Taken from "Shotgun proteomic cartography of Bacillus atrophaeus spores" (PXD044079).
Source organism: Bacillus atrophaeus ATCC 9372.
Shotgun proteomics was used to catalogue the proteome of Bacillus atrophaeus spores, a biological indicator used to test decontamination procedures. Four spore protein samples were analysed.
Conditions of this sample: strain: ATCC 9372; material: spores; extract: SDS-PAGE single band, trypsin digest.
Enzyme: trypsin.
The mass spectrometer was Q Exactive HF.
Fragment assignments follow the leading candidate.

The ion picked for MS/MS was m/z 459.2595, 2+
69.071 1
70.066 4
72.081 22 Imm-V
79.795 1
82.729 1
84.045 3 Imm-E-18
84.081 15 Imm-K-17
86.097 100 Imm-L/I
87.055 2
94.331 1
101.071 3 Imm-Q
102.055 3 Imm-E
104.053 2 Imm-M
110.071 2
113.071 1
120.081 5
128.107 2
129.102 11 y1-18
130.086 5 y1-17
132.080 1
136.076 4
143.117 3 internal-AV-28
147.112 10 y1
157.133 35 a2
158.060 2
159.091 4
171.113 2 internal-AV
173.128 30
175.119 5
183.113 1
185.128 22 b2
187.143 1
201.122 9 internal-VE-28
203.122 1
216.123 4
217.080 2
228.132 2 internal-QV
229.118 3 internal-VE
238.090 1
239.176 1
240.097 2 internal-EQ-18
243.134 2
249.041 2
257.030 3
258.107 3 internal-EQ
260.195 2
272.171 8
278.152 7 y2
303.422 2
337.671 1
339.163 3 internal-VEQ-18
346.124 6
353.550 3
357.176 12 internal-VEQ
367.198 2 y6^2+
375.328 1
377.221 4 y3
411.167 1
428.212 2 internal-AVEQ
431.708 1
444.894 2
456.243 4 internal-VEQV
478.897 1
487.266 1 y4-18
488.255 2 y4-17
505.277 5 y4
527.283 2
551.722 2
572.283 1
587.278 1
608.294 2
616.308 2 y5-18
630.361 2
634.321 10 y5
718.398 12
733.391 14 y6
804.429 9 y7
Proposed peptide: LAVEQVMK
Certainty: 99%
Modified residues: none
Chemical formula: C40H72N10O12S
Share of listed intensity explained: 71%
Cleavages seen: 7 of 7
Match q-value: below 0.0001
Species: Bacillus atrophaeus
Measured neutral mass: 916.504 Da
Order taken from the database: none